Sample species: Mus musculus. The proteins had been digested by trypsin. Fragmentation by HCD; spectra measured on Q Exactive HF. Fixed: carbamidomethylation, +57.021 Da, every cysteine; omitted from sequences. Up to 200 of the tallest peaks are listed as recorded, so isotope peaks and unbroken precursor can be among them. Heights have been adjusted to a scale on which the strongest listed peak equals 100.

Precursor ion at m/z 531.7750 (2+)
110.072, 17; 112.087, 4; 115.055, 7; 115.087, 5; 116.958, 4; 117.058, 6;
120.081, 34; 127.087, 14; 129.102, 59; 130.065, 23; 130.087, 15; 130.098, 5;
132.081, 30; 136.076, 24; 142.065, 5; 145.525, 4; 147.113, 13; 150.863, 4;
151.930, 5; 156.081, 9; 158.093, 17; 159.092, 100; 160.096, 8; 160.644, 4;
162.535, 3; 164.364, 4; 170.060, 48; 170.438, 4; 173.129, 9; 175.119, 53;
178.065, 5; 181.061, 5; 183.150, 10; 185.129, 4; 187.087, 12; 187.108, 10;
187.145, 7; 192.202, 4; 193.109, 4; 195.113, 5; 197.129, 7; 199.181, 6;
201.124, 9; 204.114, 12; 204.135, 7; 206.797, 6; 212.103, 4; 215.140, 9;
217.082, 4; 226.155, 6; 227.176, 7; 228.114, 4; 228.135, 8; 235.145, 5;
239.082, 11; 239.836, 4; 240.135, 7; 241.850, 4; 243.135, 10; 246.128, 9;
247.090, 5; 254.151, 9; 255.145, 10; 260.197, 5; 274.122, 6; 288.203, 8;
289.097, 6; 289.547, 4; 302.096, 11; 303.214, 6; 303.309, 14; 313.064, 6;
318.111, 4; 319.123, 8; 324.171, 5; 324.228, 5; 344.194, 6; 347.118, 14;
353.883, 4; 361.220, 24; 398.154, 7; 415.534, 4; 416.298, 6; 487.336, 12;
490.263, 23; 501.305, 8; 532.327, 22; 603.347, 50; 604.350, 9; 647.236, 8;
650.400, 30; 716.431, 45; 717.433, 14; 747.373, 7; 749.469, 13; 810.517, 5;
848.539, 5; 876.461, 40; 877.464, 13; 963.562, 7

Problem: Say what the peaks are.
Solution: 175.119 (y1) | 361.220 (y3) | 490.263 (y4) | 603.347 (y5) | 716.431 (y6) | 876.461 (y7) | 347.118 (b2) | 158.093 (y1-NH3) | 344.194 (y3-NH3) | 319.123 (a2) | 112.087 (imm(R-NH3)) | 159.092 (imm(W)) | 160.096 (imm(W) isotope) | 604.350 (y5 isotope) | 717.433 (y6 isotope) | 877.464 (y7 isotope)

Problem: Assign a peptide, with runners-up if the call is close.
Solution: WCILESVR (near certain, 99%)

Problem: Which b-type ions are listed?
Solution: b2.